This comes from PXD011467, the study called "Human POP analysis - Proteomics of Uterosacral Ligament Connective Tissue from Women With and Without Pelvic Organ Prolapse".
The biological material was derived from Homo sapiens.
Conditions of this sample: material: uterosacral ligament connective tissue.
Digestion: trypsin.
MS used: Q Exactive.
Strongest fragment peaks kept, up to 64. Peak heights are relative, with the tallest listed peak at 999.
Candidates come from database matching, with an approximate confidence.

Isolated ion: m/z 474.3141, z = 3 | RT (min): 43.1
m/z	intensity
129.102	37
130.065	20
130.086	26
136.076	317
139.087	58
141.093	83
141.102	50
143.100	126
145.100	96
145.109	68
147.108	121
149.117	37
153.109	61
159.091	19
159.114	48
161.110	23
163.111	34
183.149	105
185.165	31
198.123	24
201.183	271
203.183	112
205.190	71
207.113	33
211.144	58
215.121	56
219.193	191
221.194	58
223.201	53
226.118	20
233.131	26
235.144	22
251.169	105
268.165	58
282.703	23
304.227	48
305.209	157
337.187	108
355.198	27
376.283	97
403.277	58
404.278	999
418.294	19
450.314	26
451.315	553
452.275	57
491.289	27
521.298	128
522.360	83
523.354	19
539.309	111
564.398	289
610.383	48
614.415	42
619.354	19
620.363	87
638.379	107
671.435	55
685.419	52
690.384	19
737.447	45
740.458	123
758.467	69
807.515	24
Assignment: (itraq8)-VPLGSVIK(itraq8) (99%)
Modifications: an iTRAQ 8-plex tag on the N-terminus and an iTRAQ 8-plex tag on K8
Chemical formula: C52[13C]14H117N15[15N]2O16
Matched intensity: 42%
Protein: Amine oxidase [flavin-containing] B (MAOB, P27338)
Taxon: Homo sapiens
Neutral mass: 1419.920 Da
Order not shown by the fragments: P2-L3
Assigned peaks:
129.102	37	unknown
130.065	20	unknown
130.086	26	unknown
136.076	317	unknown
139.087	58	unknown
141.093	83	unknown
141.102	50	unknown
143.100	126	unknown
145.100	96	unknown
145.109	68	unknown
147.108	121	unknown
149.117	37	unknown
153.109	61	unknown
159.091	19	unknown
159.114	48	unknown
161.110	23	unknown
163.111	34	unknown
183.149	105	unknown
185.165	31	unknown
198.123	24	unknown
201.183	271	unknown
203.183	112	unknown
205.190	71	unknown
207.113	33	unknown
211.144	58	unknown
215.121	56	unknown
219.193	191	unknown
221.194	58	unknown
223.201	53	unknown
226.118	20	unknown
233.131	26	unknown
235.144	22	unknown
251.169	105	unknown
268.165	58	int. PLG
282.703	23	y2++
304.227	48	unknown
305.209	157	whole tag
337.187	108	unknown
355.198	27	int. PLGS
376.283	97	a1
403.277	58	unknown
404.278	999	b1
418.294	19	unknown
450.314	26	unknown
451.315	553	y1
452.275	57	unknown
491.289	27	unknown
521.298	128	unknown
522.360	83	unknown
523.354	19	unknown
539.309	111	unknown
564.398	289	y2
610.383	48	unknown
614.415	42	b3
619.354	19	unknown
620.363	87	unknown
638.379	107	unknown
671.435	55	b4
685.419	52	unknown
690.384	19	unknown
737.447	45	unknown
740.458	123	b5-H2O
758.467	69	b5
807.515	24	y5